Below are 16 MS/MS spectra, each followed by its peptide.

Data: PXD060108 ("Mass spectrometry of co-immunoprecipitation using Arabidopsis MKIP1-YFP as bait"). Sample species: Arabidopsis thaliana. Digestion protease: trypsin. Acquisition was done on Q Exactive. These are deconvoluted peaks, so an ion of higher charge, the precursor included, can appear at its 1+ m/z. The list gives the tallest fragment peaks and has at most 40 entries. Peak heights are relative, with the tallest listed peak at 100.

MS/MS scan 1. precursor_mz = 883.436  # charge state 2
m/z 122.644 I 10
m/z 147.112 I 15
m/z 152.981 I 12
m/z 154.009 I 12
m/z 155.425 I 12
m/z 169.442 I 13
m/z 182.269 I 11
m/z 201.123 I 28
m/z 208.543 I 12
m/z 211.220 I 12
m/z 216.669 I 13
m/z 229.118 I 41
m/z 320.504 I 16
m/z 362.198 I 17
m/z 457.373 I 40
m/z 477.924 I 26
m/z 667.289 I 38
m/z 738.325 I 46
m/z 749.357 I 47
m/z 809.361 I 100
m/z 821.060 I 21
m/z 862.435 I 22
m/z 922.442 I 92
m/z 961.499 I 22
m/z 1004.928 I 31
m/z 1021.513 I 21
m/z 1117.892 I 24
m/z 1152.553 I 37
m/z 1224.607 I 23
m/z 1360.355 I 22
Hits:
1. DIVSQAMVLAASSSDGSK, 90%
PTMs: none; Calculated monoisotopic mass: 1764.8564 Da; Observed mass: 1764.857 Da
Marked peaks: 147.11 y1, 201.12 a2, 229.12 b2, 667.29 y7, 738.33 y8, 809.36 y9, 922.44 y10, 1021.51 y11, 1152.55 y12

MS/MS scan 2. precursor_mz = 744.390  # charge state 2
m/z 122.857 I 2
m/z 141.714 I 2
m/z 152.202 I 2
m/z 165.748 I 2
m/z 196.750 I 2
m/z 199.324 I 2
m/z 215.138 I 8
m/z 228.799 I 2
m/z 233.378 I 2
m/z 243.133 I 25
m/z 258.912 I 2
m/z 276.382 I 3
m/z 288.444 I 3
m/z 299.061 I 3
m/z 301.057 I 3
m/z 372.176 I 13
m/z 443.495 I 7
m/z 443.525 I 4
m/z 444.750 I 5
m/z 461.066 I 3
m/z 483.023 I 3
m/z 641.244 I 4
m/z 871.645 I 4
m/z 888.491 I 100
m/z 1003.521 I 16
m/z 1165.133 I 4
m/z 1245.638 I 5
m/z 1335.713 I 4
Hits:
1. LEELDPFVEQIR, 90%
PTMs: none; Calculated monoisotopic mass: 1486.7668 Da; Observed mass: 1486.765 Da
Marked peaks: 215.14 a2, 243.13 b2, 372.18 b3, 444.75 y7^2, 888.49 y7, 1003.52 y8, 1245.64 y10

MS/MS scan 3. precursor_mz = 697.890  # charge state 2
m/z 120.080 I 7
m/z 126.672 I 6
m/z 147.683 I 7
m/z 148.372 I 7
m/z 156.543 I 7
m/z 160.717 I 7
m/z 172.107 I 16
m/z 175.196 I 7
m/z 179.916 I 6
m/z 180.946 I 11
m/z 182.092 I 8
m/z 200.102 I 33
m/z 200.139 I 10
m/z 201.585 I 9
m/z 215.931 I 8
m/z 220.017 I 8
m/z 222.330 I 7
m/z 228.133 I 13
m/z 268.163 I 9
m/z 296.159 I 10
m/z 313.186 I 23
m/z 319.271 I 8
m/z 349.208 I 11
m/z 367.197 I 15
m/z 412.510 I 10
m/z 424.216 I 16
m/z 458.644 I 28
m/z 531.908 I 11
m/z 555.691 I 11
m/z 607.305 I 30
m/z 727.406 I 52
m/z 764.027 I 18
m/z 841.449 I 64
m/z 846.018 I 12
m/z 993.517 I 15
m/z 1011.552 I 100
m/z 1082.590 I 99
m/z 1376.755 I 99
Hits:
1. QAIAGINPVNIER, 90%
PTMs: none; Calculated monoisotopic mass: 1393.7678 Da; Observed mass: 1393.765 Da
Marked peaks: 172.11 a2, 182.09 b2-H2O, 200.10 b2, 200.14 int(IN-CO), 228.13 int(IN), 296.16 b3-NH3, 313.19 b3, 367.20 b4-NH3, 424.22 b5-NH3, 727.41 y6, 841.45 y7, 1011.55 y9, 1082.59 y10

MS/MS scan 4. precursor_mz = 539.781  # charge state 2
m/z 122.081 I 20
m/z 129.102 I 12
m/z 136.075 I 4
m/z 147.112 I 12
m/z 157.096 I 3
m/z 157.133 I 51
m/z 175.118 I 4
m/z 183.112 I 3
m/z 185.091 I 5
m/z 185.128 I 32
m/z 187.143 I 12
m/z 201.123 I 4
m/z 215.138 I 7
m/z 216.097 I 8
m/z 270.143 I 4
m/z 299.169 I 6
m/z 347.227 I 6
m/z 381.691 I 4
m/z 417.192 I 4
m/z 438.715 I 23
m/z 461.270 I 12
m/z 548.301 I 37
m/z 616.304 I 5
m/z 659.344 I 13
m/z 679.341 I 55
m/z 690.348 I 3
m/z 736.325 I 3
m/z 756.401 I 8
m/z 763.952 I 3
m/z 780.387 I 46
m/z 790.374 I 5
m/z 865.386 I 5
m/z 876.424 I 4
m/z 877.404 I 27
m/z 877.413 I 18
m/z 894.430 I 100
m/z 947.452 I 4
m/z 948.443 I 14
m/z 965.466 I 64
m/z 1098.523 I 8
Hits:
1. LANTMSNSLK, 99%
PTMs: none; Calculated monoisotopic mass: 1077.5488 Da; Observed mass: 1077.547 Da
Marked peaks: 129.10 y1-H2O, 147.11 y1, 157.13 a2, 183.11 int(SL-H2O), 185.13 b2, 201.12 int(SL), 216.10 int(NT), 299.17 b3, 347.23 y3, 381.69 y7-H2O^2, 438.72 y8-H2O^2, 461.27 y4, 548.30 y5, 679.34 y6, 780.39 y7, 876.42 y8-H2O, 877.40 y8-NH3, 894.43 y8, 947.45 y9-H2O, 948.44 y9-NH3, 965.47 y9

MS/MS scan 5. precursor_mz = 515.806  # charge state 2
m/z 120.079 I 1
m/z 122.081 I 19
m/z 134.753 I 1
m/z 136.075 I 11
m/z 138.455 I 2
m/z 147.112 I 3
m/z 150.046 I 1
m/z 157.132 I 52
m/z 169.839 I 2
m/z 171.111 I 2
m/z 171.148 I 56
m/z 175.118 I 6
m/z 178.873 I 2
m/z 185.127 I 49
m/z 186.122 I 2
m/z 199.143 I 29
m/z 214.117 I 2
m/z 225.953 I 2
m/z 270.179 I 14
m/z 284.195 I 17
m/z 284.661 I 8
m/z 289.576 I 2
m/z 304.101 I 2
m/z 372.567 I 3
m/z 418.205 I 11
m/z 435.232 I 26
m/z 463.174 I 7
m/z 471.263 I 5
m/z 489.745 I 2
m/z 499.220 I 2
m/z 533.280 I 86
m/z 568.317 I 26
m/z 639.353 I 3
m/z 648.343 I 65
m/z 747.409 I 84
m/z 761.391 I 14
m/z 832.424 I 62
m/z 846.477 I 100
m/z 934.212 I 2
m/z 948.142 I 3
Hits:
1. AIVVNVPYR, 99%
PTMs: none; Calculated monoisotopic mass: 1029.5971 Da; Observed mass: 1029.597 Da
Marked peaks: 136.08 imm(Y), 157.13 a2, 171.15 int(VV-CO), 175.12 y1, 185.13 b2, 186.12 int(VN-CO), 199.14 int(VV), 214.12 int(VN), 284.20 b3, 418.21 y3-NH3, 435.23 y3, 648.34 y5, 747.41 y6, 846.48 y7

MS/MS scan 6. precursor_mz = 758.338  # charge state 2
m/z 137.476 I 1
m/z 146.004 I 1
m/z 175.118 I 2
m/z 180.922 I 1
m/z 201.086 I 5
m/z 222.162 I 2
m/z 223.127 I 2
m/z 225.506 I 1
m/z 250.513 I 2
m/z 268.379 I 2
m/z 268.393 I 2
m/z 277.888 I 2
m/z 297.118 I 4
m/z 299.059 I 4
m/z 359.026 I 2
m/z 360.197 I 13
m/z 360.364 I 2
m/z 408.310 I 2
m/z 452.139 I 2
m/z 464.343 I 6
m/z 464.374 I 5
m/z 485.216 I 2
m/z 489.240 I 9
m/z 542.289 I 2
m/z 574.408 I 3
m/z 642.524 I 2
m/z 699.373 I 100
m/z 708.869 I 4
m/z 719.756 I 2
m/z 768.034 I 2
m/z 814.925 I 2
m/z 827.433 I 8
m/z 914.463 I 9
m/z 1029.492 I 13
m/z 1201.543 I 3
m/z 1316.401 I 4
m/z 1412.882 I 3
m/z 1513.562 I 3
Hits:
1. EANGDDSQPLEGQR, 99%
PTMs: none; Calculated monoisotopic mass: 1514.6597 Da; Observed mass: 1514.661 Da
Marked peaks: 175.12 y1, 201.09 b2, 297.12 b3-H2O, 360.20 y3, 489.24 y4, 699.37 y6, 827.43 y7, 914.46 y8, 1029.49 y9, 1201.54 y11

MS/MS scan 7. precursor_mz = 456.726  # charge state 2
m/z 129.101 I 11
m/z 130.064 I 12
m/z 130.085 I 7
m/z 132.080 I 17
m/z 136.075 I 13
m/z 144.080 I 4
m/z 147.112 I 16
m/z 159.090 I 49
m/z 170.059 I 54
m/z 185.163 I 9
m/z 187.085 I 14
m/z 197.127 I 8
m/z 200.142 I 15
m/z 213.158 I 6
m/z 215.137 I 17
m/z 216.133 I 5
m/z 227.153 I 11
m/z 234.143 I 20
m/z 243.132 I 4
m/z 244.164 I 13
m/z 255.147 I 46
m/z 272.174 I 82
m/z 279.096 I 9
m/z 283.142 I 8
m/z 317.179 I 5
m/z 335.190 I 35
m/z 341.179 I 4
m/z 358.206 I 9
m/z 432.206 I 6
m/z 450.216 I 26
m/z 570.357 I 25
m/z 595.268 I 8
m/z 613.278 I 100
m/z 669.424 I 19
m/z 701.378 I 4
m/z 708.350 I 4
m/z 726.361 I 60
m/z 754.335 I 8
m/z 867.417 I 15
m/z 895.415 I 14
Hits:
1. WIYDTSK, 99%
PTMs: none; Calculated monoisotopic mass: 911.4389 Da; Observed mass: 911.437 Da
Marked peaks: 129.10 y1-H2O, 130.09 y1-NH3, 136.08 imm(Y), 147.11 y1, 159.09 imm(W), 216.13 y2-H2O, 234.14 y2, 272.17 a2, 279.10 int(YD), 317.18 y3-H2O, 335.19 y3, 432.21 y4-H2O, 450.22 y4, 595.27 y5-H2O, 613.28 y5, 708.35 y6-H2O, 726.36 y6

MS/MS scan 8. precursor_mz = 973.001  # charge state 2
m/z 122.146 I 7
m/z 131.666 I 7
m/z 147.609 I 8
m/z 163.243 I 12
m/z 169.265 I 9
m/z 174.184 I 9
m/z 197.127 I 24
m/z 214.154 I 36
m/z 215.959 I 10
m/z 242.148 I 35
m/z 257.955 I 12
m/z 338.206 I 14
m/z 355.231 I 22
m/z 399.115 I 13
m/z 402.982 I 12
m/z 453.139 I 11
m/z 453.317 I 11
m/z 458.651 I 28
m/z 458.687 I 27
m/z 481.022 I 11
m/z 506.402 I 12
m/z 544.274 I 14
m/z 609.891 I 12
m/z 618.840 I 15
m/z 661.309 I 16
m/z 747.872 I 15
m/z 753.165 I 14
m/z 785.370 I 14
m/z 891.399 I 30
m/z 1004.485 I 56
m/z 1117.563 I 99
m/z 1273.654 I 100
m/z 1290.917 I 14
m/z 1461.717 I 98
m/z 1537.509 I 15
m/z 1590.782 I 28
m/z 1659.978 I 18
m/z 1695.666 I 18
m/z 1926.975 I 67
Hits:
1. QLLEGMGVLLTEEEQQK, 99%
PTMs: none; Calculated monoisotopic mass: 1943.9874 Da; Observed mass: 1943.987 Da
Marked peaks: 214.15 a2, 242.15 b2, 338.21 b3-NH3, 355.23 b3, 661.31 y5, 891.40 y7, 1004.49 y8, 1117.56 y9, 1273.65 y11, 1461.72 y13

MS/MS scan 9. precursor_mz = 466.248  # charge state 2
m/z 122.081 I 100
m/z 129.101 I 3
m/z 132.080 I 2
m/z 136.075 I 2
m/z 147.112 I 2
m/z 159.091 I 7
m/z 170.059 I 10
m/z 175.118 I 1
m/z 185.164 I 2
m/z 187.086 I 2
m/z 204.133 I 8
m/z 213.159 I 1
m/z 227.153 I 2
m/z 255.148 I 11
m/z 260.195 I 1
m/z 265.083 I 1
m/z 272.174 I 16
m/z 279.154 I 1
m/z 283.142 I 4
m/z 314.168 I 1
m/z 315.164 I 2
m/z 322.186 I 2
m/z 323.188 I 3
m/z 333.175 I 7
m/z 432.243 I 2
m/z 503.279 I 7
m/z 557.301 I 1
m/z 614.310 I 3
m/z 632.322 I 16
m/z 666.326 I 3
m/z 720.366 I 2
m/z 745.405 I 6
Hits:
1. WIEAVEGK, 99%
PTMs: none; Calculated monoisotopic mass: 930.4811 Da; Observed mass: 930.481 Da
Marked peaks: 129.10 y1-H2O, 147.11 y1, 159.09 imm(W), 204.13 y2, 272.17 a2, 314.17 int(IEA), 315.16 y3-H2O, 333.18 y3, 432.24 y4, 503.28 y5, 614.31 y6-H2O, 632.32 y6, 745.41 y7

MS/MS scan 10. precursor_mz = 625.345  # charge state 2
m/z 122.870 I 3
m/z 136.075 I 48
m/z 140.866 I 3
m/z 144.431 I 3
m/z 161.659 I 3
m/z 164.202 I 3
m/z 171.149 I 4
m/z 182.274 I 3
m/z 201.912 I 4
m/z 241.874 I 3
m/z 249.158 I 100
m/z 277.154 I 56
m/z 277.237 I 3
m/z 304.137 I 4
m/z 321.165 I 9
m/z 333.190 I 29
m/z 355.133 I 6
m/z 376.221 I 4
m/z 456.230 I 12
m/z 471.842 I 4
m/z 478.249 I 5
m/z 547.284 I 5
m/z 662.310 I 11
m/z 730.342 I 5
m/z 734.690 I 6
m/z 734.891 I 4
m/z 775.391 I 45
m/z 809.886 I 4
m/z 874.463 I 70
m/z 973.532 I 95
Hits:
1. YLVVLDDVWK, 99%
PTMs: none; Calculated monoisotopic mass: 1248.6754 Da; Observed mass: 1248.675 Da
Marked peaks: 136.08 imm(Y), 249.16 a2, 277.15 b2, 333.19 y2, 376.22 b3, 547.28 y4, 662.31 y5, 775.39 y6, 874.46 y7, 973.53 y8

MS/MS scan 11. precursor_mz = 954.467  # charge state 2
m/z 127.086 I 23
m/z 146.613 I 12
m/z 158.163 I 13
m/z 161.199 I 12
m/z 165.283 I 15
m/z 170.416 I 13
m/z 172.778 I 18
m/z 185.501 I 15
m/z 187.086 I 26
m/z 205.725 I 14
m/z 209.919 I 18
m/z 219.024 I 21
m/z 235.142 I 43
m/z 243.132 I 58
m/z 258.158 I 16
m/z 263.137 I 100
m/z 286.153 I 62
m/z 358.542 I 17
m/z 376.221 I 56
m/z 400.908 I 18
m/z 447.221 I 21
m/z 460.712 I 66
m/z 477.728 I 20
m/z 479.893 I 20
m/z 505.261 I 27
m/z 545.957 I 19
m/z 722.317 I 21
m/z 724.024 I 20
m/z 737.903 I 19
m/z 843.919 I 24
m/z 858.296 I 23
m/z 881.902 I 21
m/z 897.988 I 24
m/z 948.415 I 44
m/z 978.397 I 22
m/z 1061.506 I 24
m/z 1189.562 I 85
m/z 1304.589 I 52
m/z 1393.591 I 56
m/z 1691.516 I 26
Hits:
1. VYLEVDGAINTEAEQEK, 90%
PTMs: none; Calculated monoisotopic mass: 1906.9160 Da; Observed mass: 1906.919 Da
Marked peaks: 235.14 a2, 263.14 b2, 376.22 b3, 505.26 b4, 948.42 y8, 1061.51 y9, 1189.56 y11, 1304.59 y12

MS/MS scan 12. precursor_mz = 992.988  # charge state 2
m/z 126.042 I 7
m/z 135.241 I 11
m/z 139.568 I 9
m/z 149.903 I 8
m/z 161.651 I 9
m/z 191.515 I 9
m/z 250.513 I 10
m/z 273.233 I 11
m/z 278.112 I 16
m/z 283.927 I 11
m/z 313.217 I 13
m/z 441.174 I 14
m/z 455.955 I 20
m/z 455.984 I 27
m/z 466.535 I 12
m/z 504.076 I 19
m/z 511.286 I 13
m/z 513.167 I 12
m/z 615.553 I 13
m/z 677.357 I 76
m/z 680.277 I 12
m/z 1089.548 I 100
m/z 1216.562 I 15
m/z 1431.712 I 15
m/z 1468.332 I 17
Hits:
1. YNYLNDLPSLDPELYR, 90%
PTMs: none; Calculated monoisotopic mass: 1983.9578 Da; Observed mass: 1983.961 Da
Marked peaks: 278.11 b2, 441.17 b3, 677.36 y5, 1089.55 y9, 1431.71 y12

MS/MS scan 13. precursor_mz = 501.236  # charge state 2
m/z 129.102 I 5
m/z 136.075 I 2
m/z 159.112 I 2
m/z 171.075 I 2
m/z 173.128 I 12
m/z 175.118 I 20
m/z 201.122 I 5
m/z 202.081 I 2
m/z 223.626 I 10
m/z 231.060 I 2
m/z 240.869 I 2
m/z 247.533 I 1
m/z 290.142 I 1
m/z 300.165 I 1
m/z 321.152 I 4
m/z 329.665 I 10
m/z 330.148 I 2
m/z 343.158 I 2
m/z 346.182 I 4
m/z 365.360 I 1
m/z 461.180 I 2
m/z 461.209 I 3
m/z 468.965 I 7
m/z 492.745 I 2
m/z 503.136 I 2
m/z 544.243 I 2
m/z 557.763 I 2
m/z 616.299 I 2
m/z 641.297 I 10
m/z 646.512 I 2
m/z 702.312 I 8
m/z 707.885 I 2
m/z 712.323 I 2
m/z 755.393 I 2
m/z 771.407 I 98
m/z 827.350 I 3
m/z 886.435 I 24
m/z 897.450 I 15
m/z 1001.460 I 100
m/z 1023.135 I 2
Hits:
1. DDLPDRDR, 99%
PTMs: none; Calculated monoisotopic mass: 1000.4574 Da; Observed mass: 1000.457 Da
Marked peaks: 175.12 y1, 231.06 b2, 290.14 y2, 321.15 y5-NH3^2, 329.67 y5^2, 544.24 y4-NH3, 641.30 y5-NH3, 712.32 b6, 771.41 y6, 827.35 b7, 886.44 y7, 1001.46 precursor

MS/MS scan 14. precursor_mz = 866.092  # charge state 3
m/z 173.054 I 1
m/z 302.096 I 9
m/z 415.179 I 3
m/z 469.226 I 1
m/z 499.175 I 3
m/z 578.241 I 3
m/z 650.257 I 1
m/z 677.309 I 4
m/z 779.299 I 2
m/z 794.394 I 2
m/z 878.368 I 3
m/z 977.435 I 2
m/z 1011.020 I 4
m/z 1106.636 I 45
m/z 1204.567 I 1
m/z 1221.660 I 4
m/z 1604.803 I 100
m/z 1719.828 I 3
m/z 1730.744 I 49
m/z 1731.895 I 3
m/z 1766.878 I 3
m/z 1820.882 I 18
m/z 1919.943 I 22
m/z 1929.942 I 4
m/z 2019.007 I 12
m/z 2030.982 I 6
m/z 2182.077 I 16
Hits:
1. DGEIYVVTDPGNDDPVNPRPGTLR, 90%
PTMs: none; Calculated monoisotopic mass: 2595.2565 Da; Observed mass: 2595.254 Da
Marked peaks: 173.05 b2, 302.10 b3, 415.18 b4, 499.18 int(PGNDD), 578.24 b5, 677.31 b6, 794.39 y15-NH3^2, 1106.64 y10, 1221.66 y11, 1604.80 y15, 1719.83 y16, 1820.88 y17, 1919.94 y18, 2019.01 y19, 2182.08 y20

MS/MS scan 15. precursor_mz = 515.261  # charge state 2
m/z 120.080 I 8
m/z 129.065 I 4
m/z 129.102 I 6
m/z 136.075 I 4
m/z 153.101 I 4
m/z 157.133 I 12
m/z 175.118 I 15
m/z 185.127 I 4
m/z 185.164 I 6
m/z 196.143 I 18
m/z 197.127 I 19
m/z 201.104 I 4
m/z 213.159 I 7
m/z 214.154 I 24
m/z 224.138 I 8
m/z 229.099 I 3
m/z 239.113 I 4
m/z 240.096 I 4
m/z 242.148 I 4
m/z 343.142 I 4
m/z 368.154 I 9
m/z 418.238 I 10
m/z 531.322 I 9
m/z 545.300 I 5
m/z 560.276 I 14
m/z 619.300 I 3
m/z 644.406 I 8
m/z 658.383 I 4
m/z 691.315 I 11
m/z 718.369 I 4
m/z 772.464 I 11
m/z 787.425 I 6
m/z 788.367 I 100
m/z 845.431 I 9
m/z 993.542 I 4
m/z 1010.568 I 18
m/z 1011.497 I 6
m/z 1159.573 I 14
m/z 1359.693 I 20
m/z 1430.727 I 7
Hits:
1. QLPMNVGDR, 99%
PTMs: none; Calculated monoisotopic mass: 1028.5073 Da; Observed mass: 1028.507 Da
Marked peaks: 175.12 y1, 201.10 int(PM-CO), 214.15 a2, 224.14 b2-H2O, 229.10 int(PM), 242.15 b2, 343.14 int(PMN), 560.28 y5, 691.32 y6, 788.37 y7

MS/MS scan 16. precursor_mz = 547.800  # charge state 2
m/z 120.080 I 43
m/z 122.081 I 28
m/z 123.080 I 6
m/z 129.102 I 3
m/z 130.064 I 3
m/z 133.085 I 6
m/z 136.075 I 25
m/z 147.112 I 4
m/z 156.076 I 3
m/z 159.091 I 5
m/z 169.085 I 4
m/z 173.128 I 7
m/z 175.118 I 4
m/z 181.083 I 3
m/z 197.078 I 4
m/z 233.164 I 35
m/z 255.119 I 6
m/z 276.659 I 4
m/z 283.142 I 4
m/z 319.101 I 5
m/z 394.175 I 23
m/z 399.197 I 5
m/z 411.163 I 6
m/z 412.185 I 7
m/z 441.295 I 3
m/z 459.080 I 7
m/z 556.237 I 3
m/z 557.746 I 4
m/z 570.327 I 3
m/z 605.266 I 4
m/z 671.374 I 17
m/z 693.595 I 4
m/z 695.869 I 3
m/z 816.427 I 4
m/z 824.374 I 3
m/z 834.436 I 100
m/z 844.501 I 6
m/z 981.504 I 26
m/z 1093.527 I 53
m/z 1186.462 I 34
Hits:
1. LFYTFYLK, 99%
PTMs: none; Calculated monoisotopic mass: 1093.5848 Da; Observed mass: 1093.585 Da
Marked peaks: 120.08 imm(F), 129.10 y1-H2O, 136.08 imm(Y), 147.11 y1, 233.16 a2, 394.18 int(FYT-H2O), 412.19 int(FYT), 570.33 y4, 671.37 y5, 816.43 y6-H2O, 834.44 y6, 981.50 y7